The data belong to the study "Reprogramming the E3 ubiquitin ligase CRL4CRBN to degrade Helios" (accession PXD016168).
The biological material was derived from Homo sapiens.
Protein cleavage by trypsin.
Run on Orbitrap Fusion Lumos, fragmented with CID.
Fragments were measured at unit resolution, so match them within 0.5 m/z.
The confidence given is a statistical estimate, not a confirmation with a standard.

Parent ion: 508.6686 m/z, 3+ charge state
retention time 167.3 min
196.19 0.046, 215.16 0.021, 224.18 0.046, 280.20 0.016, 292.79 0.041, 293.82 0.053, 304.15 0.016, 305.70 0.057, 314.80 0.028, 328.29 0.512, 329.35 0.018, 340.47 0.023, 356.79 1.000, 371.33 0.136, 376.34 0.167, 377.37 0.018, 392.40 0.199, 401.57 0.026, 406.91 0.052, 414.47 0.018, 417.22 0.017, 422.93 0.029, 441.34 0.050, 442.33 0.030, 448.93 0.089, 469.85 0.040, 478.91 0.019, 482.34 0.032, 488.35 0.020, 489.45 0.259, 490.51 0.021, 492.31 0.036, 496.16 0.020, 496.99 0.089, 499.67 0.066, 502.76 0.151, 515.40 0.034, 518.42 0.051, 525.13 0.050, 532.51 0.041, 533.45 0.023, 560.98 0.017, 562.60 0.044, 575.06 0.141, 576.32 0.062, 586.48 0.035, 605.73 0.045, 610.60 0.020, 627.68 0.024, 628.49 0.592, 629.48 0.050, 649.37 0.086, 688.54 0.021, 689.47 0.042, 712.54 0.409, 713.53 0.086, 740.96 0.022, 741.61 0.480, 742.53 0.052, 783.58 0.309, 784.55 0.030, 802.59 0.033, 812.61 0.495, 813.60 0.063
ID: [+229.1629]-ALTLIAGS[-18.0106]PLK[+229.1629] 0.90
PTMs: a TMT 6/10/11-plex tag on the N-terminus, dehydration on S8 and a TMT 6/10/11-plex tag on K11
Formula: C66[13C]8H128N14[15N]2O17
Theoretical neutral mass: 1522.9852 Da
Error: -0.8 ppm
Matched intensity: 80%
Cleavages seen: 8 of 10
Identified fragments:
- y1, 376.34
- y2, 489.45
- y3, 586.48
- y4²⁺, 328.29
- y5, 712.54
- y5²⁺, 356.79
- y6, 783.58
- y6²⁺, 392.40
- y7²⁺, 448.93
- b3, 515.40
- b4, 628.49
- b5, 741.61
- b5²⁺, 371.33
- b6, 812.61
- b6²⁺, 406.91
- b8²⁺, 469.85
- b9²⁺, 518.42
- b10²⁺, 575.06
- prec-H2O³⁺, 502.76
- y1 isotope, 377.37
- y2 isotope, 490.51
- b4 isotope, 629.48
- y5 isotope, 713.53
- b5 isotope, 742.53
- y6 isotope, 784.55
- b6 isotope, 813.60